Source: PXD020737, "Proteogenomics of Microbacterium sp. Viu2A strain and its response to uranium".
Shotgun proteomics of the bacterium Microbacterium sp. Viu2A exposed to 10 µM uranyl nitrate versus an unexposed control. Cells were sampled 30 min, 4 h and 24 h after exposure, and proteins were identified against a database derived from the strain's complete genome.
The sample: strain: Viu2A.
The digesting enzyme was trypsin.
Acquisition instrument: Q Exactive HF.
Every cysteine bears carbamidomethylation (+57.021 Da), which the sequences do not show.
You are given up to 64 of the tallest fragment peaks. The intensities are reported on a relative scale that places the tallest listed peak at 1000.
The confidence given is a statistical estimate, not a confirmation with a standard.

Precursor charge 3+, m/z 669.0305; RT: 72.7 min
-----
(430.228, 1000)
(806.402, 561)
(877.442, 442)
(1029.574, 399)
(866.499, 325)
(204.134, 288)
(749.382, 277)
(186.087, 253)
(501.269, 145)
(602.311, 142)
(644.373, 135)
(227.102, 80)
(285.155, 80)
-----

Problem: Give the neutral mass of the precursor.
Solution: Taking the proton mass 1.00728 off the m/z and then multiplying by 3 gives 2004.070 Da.

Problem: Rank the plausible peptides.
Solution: ANVTKPVVGYVAGFTAPEGK
Probability correct: 99%

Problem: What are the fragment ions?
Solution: 204.134 [y2], 430.228 [y4], 501.269 [y5], 602.311 [y6], 749.382 [y7], 806.402 [y8], 877.442 [y9], 186.087 [b2], 285.155 [b3], 866.499 [b9], 1029.574 [b10], 227.102 [internal-PE]